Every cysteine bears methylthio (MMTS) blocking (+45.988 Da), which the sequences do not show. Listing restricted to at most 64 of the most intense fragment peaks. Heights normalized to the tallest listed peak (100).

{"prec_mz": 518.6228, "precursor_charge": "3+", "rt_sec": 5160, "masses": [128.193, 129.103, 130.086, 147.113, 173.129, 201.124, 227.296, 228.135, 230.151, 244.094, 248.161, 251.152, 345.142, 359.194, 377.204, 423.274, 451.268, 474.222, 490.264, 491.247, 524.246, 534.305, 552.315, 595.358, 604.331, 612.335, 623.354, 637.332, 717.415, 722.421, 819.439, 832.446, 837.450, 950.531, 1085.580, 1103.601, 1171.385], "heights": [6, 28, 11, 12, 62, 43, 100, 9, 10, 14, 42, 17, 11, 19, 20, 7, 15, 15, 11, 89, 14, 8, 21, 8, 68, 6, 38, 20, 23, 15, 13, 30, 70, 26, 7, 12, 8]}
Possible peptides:
1. SLLHTAVDLINETK, probability 0.99
Modified residues: none | Formula: C68H116N18O23 | Intensity explained: 82% | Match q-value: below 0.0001 | Observed mass: 1552.847 Da | Peptide ends: one end was not made by the enzyme | Stretches of unproven order: S1-L2, L3-H4
Peak assignments:
129.103	y1-H2O
130.086	y1-NH3
147.113	y1
173.129	a2
201.124	b2
228.135	internal IN
230.151	y2-H2O
244.094	internal NE
248.161	y2
251.152	internal LH
345.142	internal NET
359.194	y3-H2O
377.204	y3
423.274	a4
451.268	b4
474.222	y4-NH3
491.247	y4
534.305	b5-H2O
552.315	b5
595.358	a6
604.331	y5
623.354	b6
717.415	y6
722.421	b7
819.439	b8-H2O
832.446	y7
837.450	b8
950.531	b9
1085.580	y10-H2O
1103.601	y10

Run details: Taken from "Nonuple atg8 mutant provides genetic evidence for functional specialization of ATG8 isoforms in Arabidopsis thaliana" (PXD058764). Sample: Arabidopsis thaliana. Conditions of this sample: strain: Col-0; material: seedlings, 7-day-old; extract: streptavidin pull-down of biotinylated proteins, on-bead trypsin digest. The digest was prepared with trypsin. Instrument and fragmentation method: Orbitrap Exploris 480, HCD.